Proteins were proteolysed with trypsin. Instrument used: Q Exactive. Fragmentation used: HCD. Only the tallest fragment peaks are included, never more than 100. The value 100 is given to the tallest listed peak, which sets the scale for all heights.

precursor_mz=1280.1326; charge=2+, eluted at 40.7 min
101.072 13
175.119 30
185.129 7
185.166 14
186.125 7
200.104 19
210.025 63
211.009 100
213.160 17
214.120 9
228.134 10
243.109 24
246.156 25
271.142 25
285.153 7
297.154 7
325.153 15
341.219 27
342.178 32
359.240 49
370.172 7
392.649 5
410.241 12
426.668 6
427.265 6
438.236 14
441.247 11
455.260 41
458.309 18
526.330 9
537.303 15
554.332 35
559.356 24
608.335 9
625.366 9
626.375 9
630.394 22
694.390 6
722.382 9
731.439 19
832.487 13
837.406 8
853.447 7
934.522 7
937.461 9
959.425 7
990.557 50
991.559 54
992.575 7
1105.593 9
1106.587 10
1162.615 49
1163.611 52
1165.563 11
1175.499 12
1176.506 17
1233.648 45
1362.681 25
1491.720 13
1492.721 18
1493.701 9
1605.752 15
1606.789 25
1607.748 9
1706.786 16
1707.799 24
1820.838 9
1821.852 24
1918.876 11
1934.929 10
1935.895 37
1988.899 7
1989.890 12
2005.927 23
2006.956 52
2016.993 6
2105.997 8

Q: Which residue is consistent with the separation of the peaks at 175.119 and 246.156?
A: The observed gap, 71.037, agrees with the residue mass of alanine (A), 71.037.

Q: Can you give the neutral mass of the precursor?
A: 2558.251 Da. Working: subtract the proton mass 1.00728 from the m/z, then multiply by 2.

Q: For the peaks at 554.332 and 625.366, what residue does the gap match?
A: The residue matching the gap of 71.034 is alanine (A), residue mass 71.037.

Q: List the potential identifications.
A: LVQNVANNTNEEAGDGTTTATVLAR
Match probability: 99%

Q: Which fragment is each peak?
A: {"175.119": "y(1) +R", "246.156": "y(2) +A", "359.240": "y(3) +L", "458.309": "y(4) +V", "559.356": "y(5) +T", "630.394": "y(6) +A", "731.439": "y(7) +T", "832.487": "y(8) +T", "990.557": "y(10) +GT", "1105.593": "y(11) +D", "1162.615": "y(12) +G", "1233.648": "y(13) +A", "1362.681": "y(14) +E", "1491.720": "y(15) +E", "1605.752": "y(16) +N", "1820.838": "y(18) +NT", "1934.929": "y(19) +N", "2005.927": "y(20) +A", "213.160": "b(2) +LV", "341.219": "b(3) +Q", "455.260": "b(4) +N", "554.332": "b(5) +V", "625.366": "b(6) +A", "853.447": "b(8) +NN", "1988.899": "y(20)-NH3", "1165.563": "y(23)-NH3²⁺", "438.236": "b(4)-NH3", "537.303": "b(5)-NH3", "608.335": "b(6)-NH3", "722.382": "b(7)-NH3", "937.461": "b(9)-NH3", "185.166": "a(2)", "427.265": "a(4)", "526.330": "a(5)", "185.129": "int LA", "186.125": "int NV-CO", "214.120": "int NV", "228.134": "int VQ", "243.109": "int QN", "285.153": "int NVA", "342.178": "int VQN", "441.247": "int VQNV", "101.072": "Imm-Q", "991.559": "y(10) M+1", "1106.587": "y(11) M+1", "1163.611": "y(12) M+1", "1492.721": "y(15) M+1", "1989.890": "y(20)-NH3 M+1"}